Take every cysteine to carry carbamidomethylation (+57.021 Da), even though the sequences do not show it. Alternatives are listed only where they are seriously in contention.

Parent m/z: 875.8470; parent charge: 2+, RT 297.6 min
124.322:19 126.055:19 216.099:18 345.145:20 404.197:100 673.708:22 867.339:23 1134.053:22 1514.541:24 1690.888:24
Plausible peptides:
* QSELDDEDDWNPCK (60%)
Precursor neutral mass: 1749.679 Da
Annotated peaks:
404.197 → y3
216.099 → b2
345.145 → b3
867.339 → p-17^2

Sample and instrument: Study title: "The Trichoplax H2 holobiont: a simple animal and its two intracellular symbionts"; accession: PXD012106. The sample derives from Trichoplax sp. H2. Sample details: material: whole animals. The sample was digested using trypsin. How were the spectra acquired? On Q Exactive, using HCD.